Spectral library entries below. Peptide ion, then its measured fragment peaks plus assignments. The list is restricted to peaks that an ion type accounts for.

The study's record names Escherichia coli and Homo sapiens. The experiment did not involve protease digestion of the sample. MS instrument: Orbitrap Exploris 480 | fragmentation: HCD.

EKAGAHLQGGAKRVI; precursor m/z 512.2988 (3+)
110.071 490 imm(H)
240.134 407 b2-H2O
251.150 70 int. HL
266.123 73 int. GAH
288.649 70 b6-H2O 2+
311.171 100 b3-H2O
329.181 62 b3
337.161 128 int. AGAH
406.251 85 y8-NH3 2+
414.760 58 y8 2+
450.247 105 int. AHLQ
469.285 140 y14 3+
471.301 101 y9 2+
506.297 520 precursor-H2O 3+
539.828 172 y10 2+
575.351 64 y11 2+
576.286 204 b6-H2O
594.300 72 b6
603.858 349 y12 2+
630.867 85 y13-NH3 2+
639.376 999 y13 2+
643.433 85 y6
689.373 74 b7-H2O
700.447 561 y7
703.427 56 y14 2+
811.482 89 y8-NH3
828.506 476 y8
941.593 216 y9
Probability: 99%

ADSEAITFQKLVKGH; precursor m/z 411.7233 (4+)
110.071 444 imm(H)
120.081 475 imm(F)
156.077 681 y1
157.134 278 int. AI-CO
159.076 396 a2
175.072 332 int. DS-CO
185.056 106 int. DS-H2O
185.129 130 int. AI
187.071 396 b2
189.087 497 int. SE-CO
195.087 88 y2-H2O
199.072 108 int. SE-H2O
201.088 95 int. EA
203.067 190 int. DS
213.099 586 y2
217.081 510 int. SE
221.128 487 int. TF-CO
249.124 124 int. TF
270.110 97 int. SEA-H2O
276.135 125 int. FQ
288.119 361 int. SEA
314.097 200 int. DSE-H2O
332.109 113 int. DSE
341.191 446 y3
385.135 246 b4-H2O
396.742 266 y7-NH3 2+
403.146 244 b4
405.251 121 y7 2+
440.263 245 y4
456.173 222 b5-H2O
474.183 183 b5
478.787 440 y8 2+
520.309 116 y9-H2O 2+
520.800 118 y9-NH3 2+
529.312 999 y9 2+
553.346 421 y5
585.855 212 y10 2+
612.367 117 y11-H2O 2+
621.372 411 y11 2+
681.441 538 y6
685.895 107 y12 2+
686.393 108 y12 2+ iso1
792.474 186 y7-NH3
809.501 191 y7
956.567 137 y8
1057.617 130 y9
Probability: 99%

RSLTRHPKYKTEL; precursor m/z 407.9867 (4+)
110.071 870 imm(H)
132.102 306 y1
136.075 172 imm(Y)
243.134 111 y2-H2O
251.149 99 b6 3+
307.691 660 b5 2+
326.199 219 b8 3+
367.709 168 b6-NH3 2+
376.220 999 b6 2+
403.481 95 precursor-H2O 4+
403.734 104 precursor-NH3 4+
423.251 118 b10 3+
439.753 420 y7 2+
456.935 99 b11 3+
488.792 127 b8 2+
490.287 82 y4
499.950 285 b12 3+
500.283 291 b12 3+ iso1
570.327 106 b9 2+
597.352 80 b5-NH3
614.374 471 b5
634.373 231 b10 2+
653.351 312 y5
781.444 184 y6
Probability: 99%

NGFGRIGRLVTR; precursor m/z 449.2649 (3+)
112.087 88 imm(R-NH3)
120.081 451 imm(F)
144.077 117 a2
158.093 49 y1-NH3
172.072 203 b2
175.119 265 y1
276.167 94 y2
351.226 103 y6 2+
375.235 118 y3
392.244 55 y10 3+
407.767 158 y7 2+
411.253 81 y11 3+
429.738 190 b8 2+
443.263 198 precursor-H2O 3+
443.591 706 precursor-NH3 3+
477.306 72 y8-NH3 2+
488.320 234 y4
505.815 999 y9-NH3 2+
514.330 54 y9 2+
579.349 366 y10-NH3 2+
586.342 136 b11 2+
587.860 48 y10 2+
607.860 598 y11-NH3 2+
616.377 205 y11 2+
684.417 66 y6-NH3
Probability: 99%